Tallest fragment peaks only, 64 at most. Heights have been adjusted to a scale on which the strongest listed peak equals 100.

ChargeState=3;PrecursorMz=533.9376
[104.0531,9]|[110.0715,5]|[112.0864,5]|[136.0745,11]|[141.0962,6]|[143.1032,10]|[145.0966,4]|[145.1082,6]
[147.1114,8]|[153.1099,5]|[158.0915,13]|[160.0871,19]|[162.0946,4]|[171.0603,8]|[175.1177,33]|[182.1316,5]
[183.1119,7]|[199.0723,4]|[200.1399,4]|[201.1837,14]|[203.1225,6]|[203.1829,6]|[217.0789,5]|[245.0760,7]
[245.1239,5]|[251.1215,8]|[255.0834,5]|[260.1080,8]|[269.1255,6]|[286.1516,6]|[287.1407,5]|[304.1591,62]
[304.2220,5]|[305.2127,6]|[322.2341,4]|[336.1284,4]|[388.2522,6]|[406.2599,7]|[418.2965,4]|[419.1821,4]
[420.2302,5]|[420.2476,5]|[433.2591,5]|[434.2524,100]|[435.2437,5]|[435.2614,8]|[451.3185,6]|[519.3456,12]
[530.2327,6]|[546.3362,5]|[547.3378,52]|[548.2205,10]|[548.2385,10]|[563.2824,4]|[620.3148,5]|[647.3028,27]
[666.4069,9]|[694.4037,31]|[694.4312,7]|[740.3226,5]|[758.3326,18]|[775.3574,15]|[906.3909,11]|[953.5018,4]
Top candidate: [+304.2054]-EIFMQVEDER (prob. 99%)
Modified residues: an iTRAQ 8-plex tag on the N-terminus
Chemical formula: C62[13C]7H110N17[15N]O23S
Calculated monoisotopic mass: 1598.7917 Da
Intensity explained: 62%
Taxon: Mus musculus
Observed mass: 1598.791 Da
Stretches of unproven order: none
Peaks accounted for: y1 at 175.1177, y2 at 304.1591, y3 at 419.1821, y4 at 548.2205, y5 at 647.3028, y6 at 775.3574, y7 at 906.3909, b1 at 434.2524, b2 at 547.3378, b3 at 694.4037, b5 at 953.5018, y1-NH3 at 158.0915, y2-H2O at 286.1516, y6-NH3 at 758.3326, a1 at 406.2599, a2 at 519.3456, a3 at 666.4069, internal-ED-CO at 217.0789, internal-ED at 245.0760, immonium M at 104.0531, immonium R-NH3 at 112.0864, intact tag at 305.2127

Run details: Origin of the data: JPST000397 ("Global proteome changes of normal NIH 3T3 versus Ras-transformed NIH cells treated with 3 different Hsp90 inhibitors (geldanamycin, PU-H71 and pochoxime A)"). Species of origin: Mus musculus. Sample conditions: material: cultured fibroblast cells; time: 24 h treatment; medium: DMEM with 10% fetal bovine serum; mixed in run: normal NIH-3T3 and Ras-transformed NIH-3T3 cells treated with vehicle (DMSO), geldanamycin, PU-H71 or pochoxime A. Digestion enzyme: trypsin. These spectra were measured on TripleTOF 5600.